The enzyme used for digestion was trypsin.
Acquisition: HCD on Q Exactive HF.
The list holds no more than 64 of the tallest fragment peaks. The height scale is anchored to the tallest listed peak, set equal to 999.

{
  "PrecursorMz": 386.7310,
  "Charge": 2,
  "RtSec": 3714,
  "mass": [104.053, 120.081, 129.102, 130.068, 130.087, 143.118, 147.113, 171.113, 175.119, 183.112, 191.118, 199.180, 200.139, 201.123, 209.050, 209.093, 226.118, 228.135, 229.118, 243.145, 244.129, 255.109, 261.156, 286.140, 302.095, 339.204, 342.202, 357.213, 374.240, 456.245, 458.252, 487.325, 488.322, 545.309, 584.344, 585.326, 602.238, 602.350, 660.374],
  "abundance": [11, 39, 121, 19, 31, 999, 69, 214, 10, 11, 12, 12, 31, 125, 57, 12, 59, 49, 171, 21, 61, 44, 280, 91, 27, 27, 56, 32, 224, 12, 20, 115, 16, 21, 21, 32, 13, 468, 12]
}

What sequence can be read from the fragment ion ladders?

Taking the precursor at m/z 386.7310 with its charge of 2+, we get a neutral mass of 771.447 Da.

y ions read from the C-terminal end; the starting point is water plus a proton (19.018):
y1 147.113: +128.095 = K
y2 261.156: +114.043 = N
y3 374.240: +113.084 = L/I
y4 487.325: +113.085 = L/I
y5 602.350: +115.025 = D
From the last y ion up to MH+: 170.10 = a gap that could be A + V, or G + L/I

b series (read from the N-terminus; start 1.007, a proton):
b2 171.113: +170.106 = a gap that could be A + V, or G + L/I
b3 286.140: +115.027 = D

Together the steps give {170.106}DLLNK, with each open stretch written as its mass. Read L as L or I.

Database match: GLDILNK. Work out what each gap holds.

GL weighs 170.106, for the gap of 170.106.
Whole peptide: calculated 771.449 Da, measured 771.447.

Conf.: confident, 99%
Fragment annotation:
129.102: y1-H2O
130.087: y1-NH3
143.118: a2
147.113: y1
171.113: b2
200.139: int. LN-CO
201.123: int. LD-CO
228.135: int. LN
229.118: int. LD
243.145: y2-H2O
244.129: y2-NH3
261.156: y2
286.140: b3
342.202: int. LDI
357.213: y3-NH3
374.240: y3
456.245: int. DILN
487.325: y4
584.344: y5-H2O
585.326: y5-NH3
602.350: y5